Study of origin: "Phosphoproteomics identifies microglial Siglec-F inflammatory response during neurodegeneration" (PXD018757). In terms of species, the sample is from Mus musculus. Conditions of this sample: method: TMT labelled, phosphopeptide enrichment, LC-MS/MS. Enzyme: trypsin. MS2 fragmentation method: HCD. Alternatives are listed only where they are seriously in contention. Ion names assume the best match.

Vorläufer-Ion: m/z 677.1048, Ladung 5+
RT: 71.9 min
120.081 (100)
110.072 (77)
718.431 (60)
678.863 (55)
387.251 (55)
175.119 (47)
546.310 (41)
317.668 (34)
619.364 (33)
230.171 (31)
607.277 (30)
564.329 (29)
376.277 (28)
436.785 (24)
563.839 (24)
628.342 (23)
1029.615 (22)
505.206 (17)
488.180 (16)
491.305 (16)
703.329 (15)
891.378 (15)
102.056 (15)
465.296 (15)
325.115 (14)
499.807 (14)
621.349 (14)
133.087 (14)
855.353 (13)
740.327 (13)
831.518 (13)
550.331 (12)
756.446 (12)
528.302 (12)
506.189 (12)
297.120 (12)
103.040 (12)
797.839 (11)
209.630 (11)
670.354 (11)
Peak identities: 175.119 y1 +R | 209.630 y3 2+ +SR | 317.668 y5 2+ +SE | 607.277 y10 2+ | 740.327 y12 2+ +EH | 797.839 y13 2+ +D | 855.353 y14 2+ +D | 387.251 b3 2+ +[TMT6plex]-AK[TMT6plex]D | 436.785 b4 2+ +V | 465.296 b5 2+ +G | 499.807 b6-H3PO4 2+ | 564.329 b7-H3PO4 2+ | 621.349 b8-H3PO4 2+ | 678.863 b9-H3PO4 2+ | 506.189 int ENDF | 102.056 Imm-E | 110.072 Imm-H | 120.081 Imm-F | 230.171 tag ion
Sequence: [TMT6plex]-AK[TMT6plex]DVGS[Phospho]ENDFADDEHSTFEDSESRR
Match probability: 99%
Could also be: none
Calculated mass: 3380.4836 Da; Explained intensity: 59%; Bond coverage: 10 of 24; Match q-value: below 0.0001